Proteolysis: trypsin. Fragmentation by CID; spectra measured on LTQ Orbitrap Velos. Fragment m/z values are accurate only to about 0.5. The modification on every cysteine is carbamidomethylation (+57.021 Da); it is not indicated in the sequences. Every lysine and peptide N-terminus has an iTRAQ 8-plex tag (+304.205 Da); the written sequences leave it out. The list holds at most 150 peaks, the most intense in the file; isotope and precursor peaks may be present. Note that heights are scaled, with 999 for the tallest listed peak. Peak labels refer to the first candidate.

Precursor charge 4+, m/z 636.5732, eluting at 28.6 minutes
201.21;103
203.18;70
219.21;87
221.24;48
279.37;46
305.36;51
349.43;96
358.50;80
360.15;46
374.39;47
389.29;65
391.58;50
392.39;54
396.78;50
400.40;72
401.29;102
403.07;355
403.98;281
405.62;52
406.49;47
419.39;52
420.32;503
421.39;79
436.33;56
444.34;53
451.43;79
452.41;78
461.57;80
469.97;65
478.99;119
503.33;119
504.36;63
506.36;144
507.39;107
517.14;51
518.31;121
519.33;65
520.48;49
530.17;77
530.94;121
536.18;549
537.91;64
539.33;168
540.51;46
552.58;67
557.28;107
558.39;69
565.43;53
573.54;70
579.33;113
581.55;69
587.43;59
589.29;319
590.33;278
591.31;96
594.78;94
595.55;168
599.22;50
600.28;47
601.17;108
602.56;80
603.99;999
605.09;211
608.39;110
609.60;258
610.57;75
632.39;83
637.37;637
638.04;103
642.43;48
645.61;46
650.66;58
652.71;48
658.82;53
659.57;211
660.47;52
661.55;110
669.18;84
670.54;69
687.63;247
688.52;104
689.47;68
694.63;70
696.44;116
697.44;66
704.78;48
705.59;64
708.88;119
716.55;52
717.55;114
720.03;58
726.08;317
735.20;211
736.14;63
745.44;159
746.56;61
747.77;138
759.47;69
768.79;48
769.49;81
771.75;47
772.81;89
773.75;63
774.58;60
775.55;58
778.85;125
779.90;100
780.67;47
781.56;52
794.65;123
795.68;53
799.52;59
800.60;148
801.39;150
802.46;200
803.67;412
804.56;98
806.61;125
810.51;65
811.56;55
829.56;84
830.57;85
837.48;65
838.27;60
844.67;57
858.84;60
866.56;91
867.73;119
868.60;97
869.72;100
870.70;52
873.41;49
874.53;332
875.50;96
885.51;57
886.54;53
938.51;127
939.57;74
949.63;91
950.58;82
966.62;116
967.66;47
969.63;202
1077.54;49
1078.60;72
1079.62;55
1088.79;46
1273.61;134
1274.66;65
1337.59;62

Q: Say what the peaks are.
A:
603.99,y7++
536.18,y10+++
420.32,b1
803.67,y10++
403.07,y7+++
726.08,y9-H2O++
735.20,y9++
539.33,a2 or y6++
938.51,b5
806.61,y4
708.88,y14+++
696.44,b3
661.55,y8++
869.72,b11++
669.18,b8++
632.39,precursor-H2O++++
421.39,b1 13C
939.57,b5 13C
697.44,b3 13C
1337.59,b8

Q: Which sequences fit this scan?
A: DM(ox)ELEHFDERDKAQR (0.99)

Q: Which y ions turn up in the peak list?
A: y4, y7, y8, y9, y10 and y14.

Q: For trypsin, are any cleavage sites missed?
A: The enzyme failed to cut after R10 and K12, giving a count of 2.

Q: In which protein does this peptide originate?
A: RCG50095 (rCG_50095, A6JVF0, Rattus norvegicus), residues 6 to 20 (not unique: other genes encoding it, 1).